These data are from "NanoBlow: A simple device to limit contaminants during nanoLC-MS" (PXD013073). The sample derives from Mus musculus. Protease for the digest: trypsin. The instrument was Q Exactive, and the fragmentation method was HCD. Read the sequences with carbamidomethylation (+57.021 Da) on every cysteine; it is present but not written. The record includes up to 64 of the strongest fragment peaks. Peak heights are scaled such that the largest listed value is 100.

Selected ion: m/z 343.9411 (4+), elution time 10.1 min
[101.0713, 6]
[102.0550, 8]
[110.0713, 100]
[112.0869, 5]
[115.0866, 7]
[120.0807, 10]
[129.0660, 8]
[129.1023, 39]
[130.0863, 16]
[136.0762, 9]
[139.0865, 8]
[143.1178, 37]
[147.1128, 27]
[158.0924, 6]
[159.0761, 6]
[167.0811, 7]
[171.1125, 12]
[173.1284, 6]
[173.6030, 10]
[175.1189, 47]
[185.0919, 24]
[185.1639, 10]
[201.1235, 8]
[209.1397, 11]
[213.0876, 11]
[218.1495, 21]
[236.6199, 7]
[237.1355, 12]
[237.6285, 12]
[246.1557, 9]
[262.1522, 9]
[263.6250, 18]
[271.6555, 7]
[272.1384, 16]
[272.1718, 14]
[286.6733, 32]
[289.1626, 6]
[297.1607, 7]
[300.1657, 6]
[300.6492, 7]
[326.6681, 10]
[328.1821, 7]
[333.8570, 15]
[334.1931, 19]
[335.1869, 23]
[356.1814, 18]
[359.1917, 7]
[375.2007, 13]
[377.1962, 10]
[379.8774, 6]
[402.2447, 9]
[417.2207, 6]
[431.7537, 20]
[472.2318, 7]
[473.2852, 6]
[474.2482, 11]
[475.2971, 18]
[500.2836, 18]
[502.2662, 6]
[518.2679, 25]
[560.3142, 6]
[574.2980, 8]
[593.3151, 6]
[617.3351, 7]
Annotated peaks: y1 175.1189, y2 262.1522, y5 593.3151, y5^2 297.1607, y7^2 431.7537, y8^2 500.2836, y8^3 333.8570, b2 237.1355, y1-17 158.0924, b3-18 356.1814, a2 209.1397, imm(H) 110.0713, imm(R-17) 112.0869, y8^3+i 334.1931
Match: HVHHLRPPHSR [almost certain]
Modified residues: none
Formula: C60H93N25O13
Backbone bonds with an ion: 6 of 10
Species: Mus musculus
Precursor neutral mass: 1371.735 Da
Cleavage: one end was not made by the enzyme